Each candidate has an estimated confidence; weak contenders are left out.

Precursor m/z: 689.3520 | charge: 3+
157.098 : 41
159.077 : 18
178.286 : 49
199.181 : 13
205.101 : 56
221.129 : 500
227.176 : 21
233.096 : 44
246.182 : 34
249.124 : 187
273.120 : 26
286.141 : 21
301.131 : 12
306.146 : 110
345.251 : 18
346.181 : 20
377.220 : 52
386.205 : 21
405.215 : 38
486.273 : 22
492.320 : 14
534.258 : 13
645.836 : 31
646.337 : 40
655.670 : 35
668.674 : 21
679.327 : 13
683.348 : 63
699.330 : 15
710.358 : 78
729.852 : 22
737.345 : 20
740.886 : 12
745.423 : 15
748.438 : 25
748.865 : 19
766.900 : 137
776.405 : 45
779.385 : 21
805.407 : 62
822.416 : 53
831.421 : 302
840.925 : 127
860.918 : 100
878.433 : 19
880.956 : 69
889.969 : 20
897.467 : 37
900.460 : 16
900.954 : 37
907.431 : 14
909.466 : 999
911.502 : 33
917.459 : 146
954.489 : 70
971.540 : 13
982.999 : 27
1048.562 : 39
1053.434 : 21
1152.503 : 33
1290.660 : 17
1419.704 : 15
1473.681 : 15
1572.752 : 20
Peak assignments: 246.182 (y2 +VK); 345.251 (y3 +V); 492.320 (y4 +F); 748.438 (y6 +QQ); 911.502 (y7 +Y); 1048.562 (y8 +H); 1290.660 (y10 +NQ); 645.836 (y10(2+)); 1419.704 (y11 +E); 710.358 (y11(2+)); 766.900 (y12(2+) +I); 831.421 (y13(2+) +E); 880.956 (y14(2+) +V); 909.466 (y15(2+) +G); 982.999 (y16(2+) +F); 655.670 (y16(3+)); 249.124 (b2 +TF); 306.146 (b3 +G); 405.215 (b4 +V); 534.258 (b5 +E); 822.416 (y13-H2O(2+)); 900.460 (y15-H2O(2+)); 900.954 (y15-NH3(2+)); 221.129 (a2); 377.220 (a4); 683.348 (precursor-H2O(3+)); 157.098 (int. GV); 286.141 (int. GVE); 301.131 (int. HY); 646.337 (y10(2+) iso1)
Best hit: TFGVEIENQHYQQFVVK
Certainty: 99%
Mass error: +3.5 ppm; Share of listed intensity explained: 72%; Cleavages seen: 13 of 16; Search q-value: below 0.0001; Source protein: 3-phosphoshikimate 1-carboxyvinyltransferase (aroA, P0A6D4); Taxon: Escherichia coli; Measured neutral mass: 2065.034 Da; Residues whose order the peaks leave open: N8-Q9, V16-K17

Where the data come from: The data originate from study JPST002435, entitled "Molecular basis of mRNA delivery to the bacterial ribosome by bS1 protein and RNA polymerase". The sample material stems from Escherichia coli. The digestion used trypsin. For these measurements the instrument was Orbitrap Fusion Lumos and fragmentation was done by HCD.